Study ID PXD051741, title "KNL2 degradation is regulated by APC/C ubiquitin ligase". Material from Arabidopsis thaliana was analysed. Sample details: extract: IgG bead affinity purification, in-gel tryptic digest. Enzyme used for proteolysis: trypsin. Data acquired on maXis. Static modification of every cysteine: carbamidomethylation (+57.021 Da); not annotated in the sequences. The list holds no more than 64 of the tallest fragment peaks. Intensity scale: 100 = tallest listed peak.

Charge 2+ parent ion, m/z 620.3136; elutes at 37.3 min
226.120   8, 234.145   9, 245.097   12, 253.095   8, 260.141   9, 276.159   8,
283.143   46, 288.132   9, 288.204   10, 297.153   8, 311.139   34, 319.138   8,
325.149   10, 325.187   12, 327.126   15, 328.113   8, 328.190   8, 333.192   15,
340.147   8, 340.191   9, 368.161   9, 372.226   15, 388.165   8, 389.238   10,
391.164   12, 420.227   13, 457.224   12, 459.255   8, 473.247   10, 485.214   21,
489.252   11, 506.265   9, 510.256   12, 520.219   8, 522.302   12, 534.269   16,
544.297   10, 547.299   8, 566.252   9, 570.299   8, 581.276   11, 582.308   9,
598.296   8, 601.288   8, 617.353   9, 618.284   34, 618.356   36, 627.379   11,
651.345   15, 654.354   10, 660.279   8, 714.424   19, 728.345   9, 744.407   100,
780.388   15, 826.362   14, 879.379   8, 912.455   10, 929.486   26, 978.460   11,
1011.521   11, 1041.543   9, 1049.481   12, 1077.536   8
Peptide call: FYGQPLNCLK (99%)
Calculated mass: 1238.6118 Da | Precursor mass error: +0.7 ppm | Cleavages seen: 5 of 9
Annotated peaks: 420.23 is y3+, 534.27 is y4+, 744.41 is y6+, 929.49 is y8+, 311.14 is b2+, 368.16 is b3+, 912.46 is y8-NH3+, 283.14 is a2+, 325.19 is internal-PLN, 388.17 is internal-LNC, 485.21 is internal-PLNC